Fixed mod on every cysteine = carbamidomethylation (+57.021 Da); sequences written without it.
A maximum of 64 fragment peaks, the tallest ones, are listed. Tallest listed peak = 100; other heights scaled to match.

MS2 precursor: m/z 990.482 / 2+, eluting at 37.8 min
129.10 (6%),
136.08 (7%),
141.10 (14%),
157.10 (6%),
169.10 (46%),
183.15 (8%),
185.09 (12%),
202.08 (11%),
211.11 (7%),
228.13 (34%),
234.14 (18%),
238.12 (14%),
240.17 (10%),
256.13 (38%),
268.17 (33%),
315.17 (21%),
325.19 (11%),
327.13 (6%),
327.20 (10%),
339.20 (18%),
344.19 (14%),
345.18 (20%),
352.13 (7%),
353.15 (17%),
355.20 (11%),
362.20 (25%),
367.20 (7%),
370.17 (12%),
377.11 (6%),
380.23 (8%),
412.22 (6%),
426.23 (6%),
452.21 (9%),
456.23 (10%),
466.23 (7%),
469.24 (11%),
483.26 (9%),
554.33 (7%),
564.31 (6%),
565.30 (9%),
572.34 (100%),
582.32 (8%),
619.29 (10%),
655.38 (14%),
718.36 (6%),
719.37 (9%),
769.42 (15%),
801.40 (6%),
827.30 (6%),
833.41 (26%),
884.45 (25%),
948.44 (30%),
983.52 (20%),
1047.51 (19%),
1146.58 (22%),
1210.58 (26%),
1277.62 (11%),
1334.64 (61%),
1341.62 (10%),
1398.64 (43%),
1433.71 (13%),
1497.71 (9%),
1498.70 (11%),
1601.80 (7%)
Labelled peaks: {"y2+ +SK": 234.14, "y3+ +Q": 362.20, "y5+ +PI": 572.34, "y6+ +M(ox)": 719.37, "y7+ +N": 833.41, "y8+ +D": 948.44, "y9+ +V": 1047.51, "y10+ +Y": 1210.58, "y11+ +M": 1341.62, "y12+ +G": 1398.64, "y13+ +V": 1497.71, "b2+ +IN": 228.13, "b3+ +S": 315.17, "b4+ +P": 412.22, "b5+ +A": 483.26, "b6+ +V": 582.32, "y1-H2O+": 129.10, "y3-H2O+": 344.19, "y3-NH3+": 345.18, "y5-H2O+": 554.33, "y6-CH4SO+": 655.38, "y7-CH4SO+": 769.42, "y8-CH4SO+": 884.45, "y9-CH4SO+": 983.52, "y10-CH4SO+": 1146.58, "y11-CH4SO+": 1277.62, "y12-CH4SO+": 1334.64, "y13-CH4SO+": 1433.71, "y15-CH4SO+": 1601.80, "b2-NH3+": 211.11, "b5-NH3+": 466.23, "b6-H2O+": 564.31, "b6-NH3+": 565.30, "internal-PA-CO": 141.10, "internal-VG": 157.10, "internal-PA": 169.10, "internal-SP": 185.09, "internal-NS": 202.08, "internal-SPA-H2O": 238.12, "internal-SPA": 256.13, "internal-PAV": 268.17, "internal-PAVG": 325.19, "internal-PIQ": 339.20, "internal-GMY": 352.13, "internal-SPAV": 355.20, "internal-NSPA": 370.17, "internal-DNM(ox)": 377.11, "internal-PIQS": 426.23, "internal-PAVGM": 456.23, "internal-PAVGMY": 619.29, "imm(Y)": 136.08, "y13+ iso1": 1498.70}
Candidate peptides:
1. INSPAVGMYVDNM(ox)PIQSK	99%
Formula: C85H138N22O28S2; Cleavages seen: 14 of 17; Stretches of unproven order: I1-N2, P14-I15, S17-K18

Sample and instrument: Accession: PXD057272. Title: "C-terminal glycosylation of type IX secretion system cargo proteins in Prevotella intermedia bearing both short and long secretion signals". Derived from Prevotella intermedia ATCC 25611 = DSM 20706. The digestion used trypsin. The instrument was Orbitrap Fusion Lumos.